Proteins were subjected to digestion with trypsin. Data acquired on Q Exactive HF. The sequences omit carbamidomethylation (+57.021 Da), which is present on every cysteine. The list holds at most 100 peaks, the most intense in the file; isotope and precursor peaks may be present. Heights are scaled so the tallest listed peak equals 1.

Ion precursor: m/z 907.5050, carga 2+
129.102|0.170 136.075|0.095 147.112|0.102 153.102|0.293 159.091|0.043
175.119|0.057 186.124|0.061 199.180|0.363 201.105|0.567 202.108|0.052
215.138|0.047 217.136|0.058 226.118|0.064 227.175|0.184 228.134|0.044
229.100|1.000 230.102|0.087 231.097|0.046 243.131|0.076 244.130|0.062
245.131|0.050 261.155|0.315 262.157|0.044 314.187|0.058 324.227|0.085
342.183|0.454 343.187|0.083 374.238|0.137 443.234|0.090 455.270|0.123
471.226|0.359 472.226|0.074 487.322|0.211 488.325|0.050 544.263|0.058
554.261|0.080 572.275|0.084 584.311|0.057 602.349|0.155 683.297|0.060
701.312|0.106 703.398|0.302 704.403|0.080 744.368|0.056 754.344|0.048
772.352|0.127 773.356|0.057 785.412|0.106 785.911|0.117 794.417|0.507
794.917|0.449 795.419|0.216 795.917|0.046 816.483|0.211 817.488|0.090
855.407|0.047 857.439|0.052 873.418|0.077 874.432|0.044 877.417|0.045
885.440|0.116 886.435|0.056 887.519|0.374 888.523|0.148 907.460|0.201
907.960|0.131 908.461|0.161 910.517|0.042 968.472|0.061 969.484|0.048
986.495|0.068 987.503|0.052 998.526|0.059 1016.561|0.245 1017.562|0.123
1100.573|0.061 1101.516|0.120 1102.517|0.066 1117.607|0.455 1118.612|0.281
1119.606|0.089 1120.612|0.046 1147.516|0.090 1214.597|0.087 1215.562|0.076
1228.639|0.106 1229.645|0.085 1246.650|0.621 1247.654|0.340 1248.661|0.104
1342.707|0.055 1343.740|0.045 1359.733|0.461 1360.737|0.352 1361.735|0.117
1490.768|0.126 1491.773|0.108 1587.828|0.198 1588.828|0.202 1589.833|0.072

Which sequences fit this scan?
{"LLPMIETEALTDLLNK": 0.99}

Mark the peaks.
| m/z | ion |
|---|---|
| 147.112 | y1 |
| 261.155 | y2 |
| 374.238 | y3 |
| 487.322 | y4 |
| 602.349 | y5 |
| 703.398 | y6 |
| 816.483 | y7 |
| 887.519 | y8 |
| 1016.561 | y9 |
| 1117.607 | y10 |
| 1246.650 | y11 |
| 1359.733 | y12 |
| 1490.768 | y13 |
| 1587.828 | y14 |
| 794.417 | y14++ |
| 227.175 | b2 |
| 324.227 | b3 |
| 455.270 | b4 |
| 998.526 | b9 |
| 129.102 | y1-H2O |
| 244.130 | y2-NH3 |
| 1100.573 | y10-NH3 |
| 1228.639 | y11-H2O |
| 1342.707 | y12-NH3 |
| 785.412 | y14-H2O++ |
| 785.911 | y14-NH3++ |
| 199.180 | a2 |
| 201.105 | internal-PM-CO |
| 215.138 | internal-LT |
| 217.136 | internal-MI-CO |
| 228.134 | internal-LN |
| 229.100 | internal-PM |
| 231.097 | internal-ET |
| 243.131 | internal-IE |
| 245.131 | internal-MI |
| 342.183 | internal-LPM |
| 471.226 | internal-PMIE |
| 572.275 | internal-PMIET |
| 701.312 | internal-PMIETE |
| 202.108 | internal-PM-CO isotope |
| 230.102 | internal-PM isotope |
| 262.157 | y2 isotope |
| 343.187 | internal-LPM isotope |
| 472.226 | internal-PMIE isotope |
| 488.325 | y4 isotope |
| 704.403 | y6 isotope |
| 794.917 | y14++ isotope |
| 795.419 | y14++ 2nd isotope |
| 795.917 | y14++ 3rd isotope |
| 817.488 | y7 isotope |
| 888.523 | y8 isotope |
| 1017.562 | y9 isotope |
| 1118.612 | y10 isotope |
| 1119.606 | y10 2nd isotope |
| 1120.612 | y10 3rd isotope |
| 1229.645 | y11-H2O isotope |
| 1247.654 | y11 isotope |
| 1248.661 | y11 2nd isotope |
| 1360.737 | y12 isotope |
| 1361.735 | y12 2nd isotope |
| 1491.773 | y13 isotope |
| 1588.828 | y14 isotope |
| 1589.833 | y14 2nd isotope |